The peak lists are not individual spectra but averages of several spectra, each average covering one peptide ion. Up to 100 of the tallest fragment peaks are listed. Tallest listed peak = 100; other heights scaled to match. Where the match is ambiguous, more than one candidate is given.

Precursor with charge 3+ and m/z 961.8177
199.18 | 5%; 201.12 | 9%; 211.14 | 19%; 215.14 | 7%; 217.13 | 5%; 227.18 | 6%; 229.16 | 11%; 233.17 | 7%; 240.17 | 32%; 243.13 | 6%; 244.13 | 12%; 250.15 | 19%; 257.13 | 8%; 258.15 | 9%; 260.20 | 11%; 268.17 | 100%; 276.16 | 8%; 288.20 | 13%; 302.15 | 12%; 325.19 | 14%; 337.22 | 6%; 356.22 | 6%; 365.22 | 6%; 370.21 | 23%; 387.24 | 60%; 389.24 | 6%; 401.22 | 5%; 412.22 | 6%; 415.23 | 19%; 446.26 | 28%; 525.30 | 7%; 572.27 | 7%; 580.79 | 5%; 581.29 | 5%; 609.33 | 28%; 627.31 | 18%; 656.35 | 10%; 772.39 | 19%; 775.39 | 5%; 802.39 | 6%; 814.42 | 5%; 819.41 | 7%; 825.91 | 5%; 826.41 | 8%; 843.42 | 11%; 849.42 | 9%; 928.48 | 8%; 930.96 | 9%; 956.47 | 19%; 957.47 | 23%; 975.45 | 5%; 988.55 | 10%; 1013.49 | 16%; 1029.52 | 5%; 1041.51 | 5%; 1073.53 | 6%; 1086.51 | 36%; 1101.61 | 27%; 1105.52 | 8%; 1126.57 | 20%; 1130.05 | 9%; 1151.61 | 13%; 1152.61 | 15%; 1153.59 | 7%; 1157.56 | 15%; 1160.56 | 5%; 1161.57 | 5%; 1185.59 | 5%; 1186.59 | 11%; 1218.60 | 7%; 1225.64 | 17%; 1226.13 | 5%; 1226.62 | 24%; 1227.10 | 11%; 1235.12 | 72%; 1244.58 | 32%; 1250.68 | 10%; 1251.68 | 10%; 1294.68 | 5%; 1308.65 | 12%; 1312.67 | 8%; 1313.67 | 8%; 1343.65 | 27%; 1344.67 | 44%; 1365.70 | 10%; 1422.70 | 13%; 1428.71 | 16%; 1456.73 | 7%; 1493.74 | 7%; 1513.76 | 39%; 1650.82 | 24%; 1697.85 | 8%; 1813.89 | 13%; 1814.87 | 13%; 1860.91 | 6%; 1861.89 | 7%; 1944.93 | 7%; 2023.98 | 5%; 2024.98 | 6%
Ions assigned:
m/z 201.12: internal SL
m/z 211.14: internal PL
m/z 215.14: internal LE-CO
m/z 240.17: a3
m/z 243.13: internal LE
m/z 250.15: b3-H2O
m/z 258.15: y2-H2O
m/z 268.17: b3
m/z 276.16: y2
m/z 325.19: internal PLN
m/z 387.24: a4
m/z 389.24: y3
m/z 412.22: internal PLNS
m/z 415.23: b4
m/z 446.26: y4
m/z 525.30: internal PLNSL
m/z 609.33: y5
m/z 656.35: internal PLNSLM
m/z 772.39: y6
m/z 825.91: y15++
m/z 826.41: y15++ 13C
m/z 843.42: y7
m/z 957.47: y8
m/z 1029.52: y18++
m/z 1086.51: y9
m/z 1130.05: y20++
m/z 1157.56: y10
m/z 1186.59: y21++
m/z 1226.13: y22-H2O++
m/z 1226.62: y22-NH3++
m/z 1227.10: y22-NH3++ 13C
m/z 1235.12: y22++
m/z 1244.58: y11
m/z 1308.65: y23++
m/z 1343.65: y12
m/z 1344.67: y12 13C
m/z 1456.73: y13
m/z 1513.76: y14
m/z 1650.82: y15
m/z 1813.89: y16
m/z 1814.87: y16 13C
m/z 1944.93: y17
m/z 2023.98: b19-NH3
m/z 2024.98: b19-NH3 13C
Call: GPLFPLNSLMYHGIVSAENAYYGLEK (prob. 99%)
Modified residues: none | Formula: C134H199N31O38S | Calculated monoisotopic mass: 2882.4313 Da | Share of listed intensity explained: 63% | Order taken from the database: G1-L3, N7-S8, E25-K26

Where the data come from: Sample source (organism): Escherichia coli. MS2 fragmentation method: HCD.